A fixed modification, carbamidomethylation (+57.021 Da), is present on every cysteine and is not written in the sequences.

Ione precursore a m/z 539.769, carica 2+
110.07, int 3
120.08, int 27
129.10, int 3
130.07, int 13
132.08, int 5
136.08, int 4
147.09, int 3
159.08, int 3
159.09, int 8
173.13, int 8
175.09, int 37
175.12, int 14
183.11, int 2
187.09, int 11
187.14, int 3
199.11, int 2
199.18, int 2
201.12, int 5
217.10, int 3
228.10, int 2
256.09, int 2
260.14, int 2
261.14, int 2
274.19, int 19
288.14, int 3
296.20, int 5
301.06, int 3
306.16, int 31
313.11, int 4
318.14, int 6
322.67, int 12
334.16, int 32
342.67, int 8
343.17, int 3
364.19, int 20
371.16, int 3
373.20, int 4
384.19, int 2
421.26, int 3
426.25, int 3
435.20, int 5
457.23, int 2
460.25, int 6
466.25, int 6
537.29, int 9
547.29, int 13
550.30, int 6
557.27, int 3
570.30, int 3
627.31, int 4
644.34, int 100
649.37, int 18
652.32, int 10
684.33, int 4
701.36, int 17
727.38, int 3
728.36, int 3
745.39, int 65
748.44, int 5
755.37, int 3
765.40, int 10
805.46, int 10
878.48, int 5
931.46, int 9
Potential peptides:
1) FWTPSGEVR, confident, 99%
Elemental formula: C50H71N13O14
Calculated monoisotopic mass: 1077.5243 Da
Species: Homo sapiens
Neutral mass: 1077.523 Da
Residues the ladder does not order: G6-E7
Interpreted peaks:
m/z 120.08: imm. F
m/z 159.09: imm. W
m/z 175.12: y1
m/z 199.11: int. TP
m/z 260.14: int. WT-CO
m/z 274.19: y2
m/z 288.14: int. WT
m/z 306.16: a2
m/z 322.67: y6++
m/z 334.16: b2
m/z 364.19: y7-H2O++
m/z 371.16: int. PSGE
m/z 373.20: y7++
m/z 435.20: b3
m/z 457.23: y8-H2O++
m/z 460.25: y4
m/z 547.29: y5
m/z 627.31: y6-NH3
m/z 644.34: y6
m/z 727.38: y7-H2O
m/z 728.36: y7-NH3
m/z 745.39: y7
m/z 931.46: y8

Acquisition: Sample organism: Homo sapiens. Fragmentation type: HCD.